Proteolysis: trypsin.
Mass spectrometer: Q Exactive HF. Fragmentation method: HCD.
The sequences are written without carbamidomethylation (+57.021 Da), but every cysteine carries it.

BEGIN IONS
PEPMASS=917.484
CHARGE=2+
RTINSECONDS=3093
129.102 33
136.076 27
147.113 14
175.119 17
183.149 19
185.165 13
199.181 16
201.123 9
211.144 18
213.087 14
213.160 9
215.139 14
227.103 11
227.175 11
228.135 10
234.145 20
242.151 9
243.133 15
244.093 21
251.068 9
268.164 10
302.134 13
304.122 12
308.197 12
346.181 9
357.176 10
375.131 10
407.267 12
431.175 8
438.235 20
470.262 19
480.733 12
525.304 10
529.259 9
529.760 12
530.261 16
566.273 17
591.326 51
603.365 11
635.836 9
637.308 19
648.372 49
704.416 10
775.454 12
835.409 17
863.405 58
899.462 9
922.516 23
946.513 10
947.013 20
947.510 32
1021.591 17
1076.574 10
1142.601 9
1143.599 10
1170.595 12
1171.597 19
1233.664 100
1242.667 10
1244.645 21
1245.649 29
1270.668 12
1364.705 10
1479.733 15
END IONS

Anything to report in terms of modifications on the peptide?
Nope.

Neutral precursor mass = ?
The neutral mass is 1832.953 Da, from (m/z − 1.00728) × 2.

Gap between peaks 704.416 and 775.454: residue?
The step is 71.038; alanine (A) has residue mass 71.037 and matches it.

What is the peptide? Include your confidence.
LLQDMPDVFAIPTAFR (0.99)

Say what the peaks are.
175.119 (y1 +R); 591.326 (y5); 704.416 (y6 +I); 775.454 (y7 +A); 922.516 (y8 +F); 1021.591 (y9 +V); 1233.664 (y11 +PD); 1364.705 (y12 +M); 1479.733 (y13 +D); 227.175 (b2 +LL); 470.262 (b4 +QD); 199.181 (a2); 357.176 (int(LQD)); 375.131 (int(QDM)); 530.261 (int(PDVFA))

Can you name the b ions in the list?
b2 and b4.

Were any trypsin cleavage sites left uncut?
Zero missed sites.